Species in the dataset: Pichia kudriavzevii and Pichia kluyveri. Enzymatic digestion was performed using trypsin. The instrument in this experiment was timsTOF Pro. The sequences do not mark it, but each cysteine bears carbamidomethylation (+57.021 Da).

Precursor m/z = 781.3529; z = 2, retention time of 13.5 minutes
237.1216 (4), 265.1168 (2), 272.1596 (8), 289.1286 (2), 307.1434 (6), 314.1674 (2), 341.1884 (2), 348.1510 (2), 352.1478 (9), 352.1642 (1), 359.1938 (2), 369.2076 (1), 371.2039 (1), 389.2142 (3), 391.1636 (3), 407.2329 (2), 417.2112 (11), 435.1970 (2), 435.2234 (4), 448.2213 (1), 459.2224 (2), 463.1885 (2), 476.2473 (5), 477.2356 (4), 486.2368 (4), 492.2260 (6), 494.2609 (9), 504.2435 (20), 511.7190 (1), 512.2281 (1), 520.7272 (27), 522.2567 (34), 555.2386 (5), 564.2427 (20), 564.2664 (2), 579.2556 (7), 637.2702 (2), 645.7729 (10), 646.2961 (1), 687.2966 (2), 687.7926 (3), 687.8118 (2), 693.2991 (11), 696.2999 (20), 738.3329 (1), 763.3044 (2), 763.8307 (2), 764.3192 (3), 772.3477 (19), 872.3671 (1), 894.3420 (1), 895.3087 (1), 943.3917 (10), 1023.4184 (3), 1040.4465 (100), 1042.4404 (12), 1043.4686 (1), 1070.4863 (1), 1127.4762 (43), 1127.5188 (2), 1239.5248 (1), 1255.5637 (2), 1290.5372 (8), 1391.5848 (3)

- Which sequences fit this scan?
  GITYSPYSNSGQCK (confidence 99%)

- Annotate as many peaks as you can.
  237.1216 TY-28 internal | 265.1168 TY internal | 272.1596 b3 | 307.1434 y2 | 352.1478 TYS internal | 417.2112 b4-18 | 435.1970 y3 | 435.2234 b4 | 463.1885 y8-18^2 | 492.2260 y4 | 494.2609 a5 | 504.2435 b5-18 | 511.7190 y9-18^2 | 520.7272 y9^2 | 522.2567 b5 | 555.2386 y10-18^2 | 564.2427 y10^2 | 579.2556 y5 | 637.2702 y11-17^2 | 645.7729 y11^2 | 687.2966 y12-18^2 | 687.7926 y12-17^2 | 693.2991 y6 | 696.2999 y12^2 | 763.3044 y7-17 | 772.3477 parent-18^2 | 943.3917 y8 | 1023.4184 y9-17 | 1040.4465 y9 | 1070.4863 b10 | 1127.4762 y10 | 1255.5637 b12 | 1290.5372 y11 | 1391.5848 y12

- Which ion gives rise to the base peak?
  m/z 1040.4465: y9, the last 9 residues (PYSNSGQCK), charge 1+.